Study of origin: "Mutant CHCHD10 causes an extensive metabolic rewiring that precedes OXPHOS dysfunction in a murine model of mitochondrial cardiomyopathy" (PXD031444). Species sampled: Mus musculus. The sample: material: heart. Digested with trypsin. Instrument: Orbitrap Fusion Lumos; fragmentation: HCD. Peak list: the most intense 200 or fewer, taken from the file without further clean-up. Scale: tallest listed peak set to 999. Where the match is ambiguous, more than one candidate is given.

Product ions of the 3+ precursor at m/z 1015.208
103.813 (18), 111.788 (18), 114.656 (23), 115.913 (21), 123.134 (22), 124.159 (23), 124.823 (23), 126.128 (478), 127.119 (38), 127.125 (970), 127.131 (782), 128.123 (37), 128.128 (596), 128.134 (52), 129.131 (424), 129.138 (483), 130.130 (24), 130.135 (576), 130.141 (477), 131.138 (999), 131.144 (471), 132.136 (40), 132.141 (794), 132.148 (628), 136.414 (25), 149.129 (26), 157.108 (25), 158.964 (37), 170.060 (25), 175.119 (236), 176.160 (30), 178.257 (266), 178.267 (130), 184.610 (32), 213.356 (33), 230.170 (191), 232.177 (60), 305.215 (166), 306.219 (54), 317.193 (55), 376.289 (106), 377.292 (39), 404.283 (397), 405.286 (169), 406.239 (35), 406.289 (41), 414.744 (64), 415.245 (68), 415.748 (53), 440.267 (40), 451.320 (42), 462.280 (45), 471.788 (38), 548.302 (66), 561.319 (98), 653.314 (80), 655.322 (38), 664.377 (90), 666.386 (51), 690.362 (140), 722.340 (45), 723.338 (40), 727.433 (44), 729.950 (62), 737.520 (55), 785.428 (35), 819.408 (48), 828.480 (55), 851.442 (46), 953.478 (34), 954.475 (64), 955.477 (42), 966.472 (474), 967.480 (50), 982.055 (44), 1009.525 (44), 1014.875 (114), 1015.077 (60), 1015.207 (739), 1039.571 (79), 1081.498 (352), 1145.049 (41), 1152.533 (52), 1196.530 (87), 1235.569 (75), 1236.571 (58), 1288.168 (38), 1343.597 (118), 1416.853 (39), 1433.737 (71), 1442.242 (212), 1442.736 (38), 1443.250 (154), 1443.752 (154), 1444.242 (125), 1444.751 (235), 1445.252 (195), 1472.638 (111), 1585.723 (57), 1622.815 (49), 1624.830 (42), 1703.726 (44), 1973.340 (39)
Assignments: 131.138 = reporter, 127.125 = reporter, 132.141 = reporter, 127.131 = reporter, 1015.207 = precursor³⁺, 132.148 = reporter, 128.128 = reporter, 130.135 = reporter, 129.138 = reporter, 126.128 = reporter, 130.141 = reporter, 966.472 = y7, 131.144 = reporter, 129.131 = reporter, 1081.498 = y8, 175.119 = y1, 305.215 = tag ion, 690.362 = y5, 1343.597 = y10, 1472.638 = y11, 561.319 = y4, 1196.530 = y9, 1039.571 = b9²⁺, 729.950 = b4²⁺, 1585.723 = y12, 737.520 = b1, 306.219 = tag ion 13C, 128.134 = reporter, 967.480 = y7 13C, 819.408 = y6, 1009.525 = y13²⁺, 982.055 = b8²⁺, 1145.049 = y15-H2O²⁺, 132.136 = reporter, 127.119 = reporter, 128.123 = reporter, 157.108 = y1-H2O, 130.130 = reporter
Assignment: (+304.21)-K(+304.21)EC(+57.02)K(+304.21)IEFDDFEEC(+57.02)LLR (confidence 99%)
Mods: a TMTpro tag on the N-terminus, a TMTpro tag on K1, carbamidomethylation on C3, a TMTpro tag on K4 and carbamidomethylation on C13
Elemental formula: C116[13C]21H218N26[15N]6O40S2
Calculated mass: 3042.5976 Da
Matched intensity: 70%
Backbone bonds with an ion: 12 of 15
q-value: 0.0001
Observed mass: 3042.602 Da
Order not shown by the fragments: E2-C3, C13-L15